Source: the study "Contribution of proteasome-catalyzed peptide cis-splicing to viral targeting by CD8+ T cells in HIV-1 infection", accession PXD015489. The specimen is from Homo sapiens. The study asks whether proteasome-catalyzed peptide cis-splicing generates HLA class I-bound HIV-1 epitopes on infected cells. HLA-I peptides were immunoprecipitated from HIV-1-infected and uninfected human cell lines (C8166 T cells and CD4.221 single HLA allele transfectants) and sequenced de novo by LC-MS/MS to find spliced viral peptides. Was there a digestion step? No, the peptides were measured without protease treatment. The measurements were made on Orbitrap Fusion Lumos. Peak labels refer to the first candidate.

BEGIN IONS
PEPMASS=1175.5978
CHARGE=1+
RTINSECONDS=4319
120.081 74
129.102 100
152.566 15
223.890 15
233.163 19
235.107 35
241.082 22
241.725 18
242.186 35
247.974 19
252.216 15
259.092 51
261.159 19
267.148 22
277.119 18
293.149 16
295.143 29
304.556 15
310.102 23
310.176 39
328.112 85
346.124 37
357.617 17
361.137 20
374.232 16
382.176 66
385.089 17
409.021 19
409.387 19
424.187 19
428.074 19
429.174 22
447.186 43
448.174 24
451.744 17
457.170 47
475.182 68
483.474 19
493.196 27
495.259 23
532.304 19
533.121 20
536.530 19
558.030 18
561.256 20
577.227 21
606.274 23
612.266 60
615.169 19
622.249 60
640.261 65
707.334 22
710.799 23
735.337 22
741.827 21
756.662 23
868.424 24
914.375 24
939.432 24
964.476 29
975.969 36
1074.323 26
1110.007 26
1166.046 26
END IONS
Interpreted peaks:
* 120.08 = imm F
* 259.09 = b2
* 310.18 = y2
* 346.12 = b3
* 382.18 = int(SFF)
* 475.18 = b4-H2O
* 493.20 = b4
* 495.26 = int(SFFI)
* 612.27 = a5
* 622.25 = b5-H2O
* 640.26 = b5
* 735.34 = b6-H2O
Proposed sequence: EESFFILKY, probability 99%
Chemical formula: C58H82N10O16; Matched intensity: 31%; Bonds covered: 5 of 8; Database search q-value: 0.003; Source protein: Coatomer subunit beta' (COPB2, P35606); Position in protein: 482-490; Taxon: Homo sapiens; Order not shown by the fragments: K8-Y9